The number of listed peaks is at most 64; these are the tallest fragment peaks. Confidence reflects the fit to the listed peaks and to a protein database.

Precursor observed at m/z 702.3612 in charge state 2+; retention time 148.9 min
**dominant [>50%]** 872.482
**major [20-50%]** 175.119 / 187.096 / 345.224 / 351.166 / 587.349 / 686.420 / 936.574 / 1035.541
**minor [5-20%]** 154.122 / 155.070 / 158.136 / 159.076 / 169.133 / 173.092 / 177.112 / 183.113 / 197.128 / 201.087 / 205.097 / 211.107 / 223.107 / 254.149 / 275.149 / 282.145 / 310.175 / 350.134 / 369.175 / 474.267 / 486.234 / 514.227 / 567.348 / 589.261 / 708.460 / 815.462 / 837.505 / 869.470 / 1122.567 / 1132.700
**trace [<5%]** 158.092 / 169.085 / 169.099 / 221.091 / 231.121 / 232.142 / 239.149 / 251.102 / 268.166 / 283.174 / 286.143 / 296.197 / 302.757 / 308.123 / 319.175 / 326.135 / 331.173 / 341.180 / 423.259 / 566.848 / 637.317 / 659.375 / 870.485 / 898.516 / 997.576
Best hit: [Gln->pyro-Glu]-QVASYGEVLEGIR
Certainty: 99%
Elemental formula: C62H98N16O21
Monoisotopic mass: 1402.7092 Da
Intensity explained: 60%
Bond coverage: 10 of 12
Protein: Uncharacterized protein (CHLRE_04g217800v5, A0A2K3DTE3)
Identified fragments:
175.12 y_1
345.22 y_3
474.27 y_4
587.35 y_5
686.42 y_6
815.46 y_7
872.48 y_8
1035.54 y_9
1122.57 y_10
211.11 b_2
282.15 b_3
369.18 b_4
589.26 b_6
158.09 y_1-17
351.17 b_4-18
514.23 b_5-18
183.11 a_2
254.15 a_3
341.18 a_4
159.08 internal AS
221.09 internal YG
223.11 internal SY-28
251.10 internal SY
308.12 internal SYG
350.13 internal YGE

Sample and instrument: The sample was prepared from Chlamydomonas reinhardtii. Sample details: material: cells; extract: N-terminal peptides enriched by strong cation exchange; mix: wild type (light label) and metacaspase mutant (heavy label). Digestion was done with trypsin. Instrument: Q Exactive HF; fragmentation: HCD.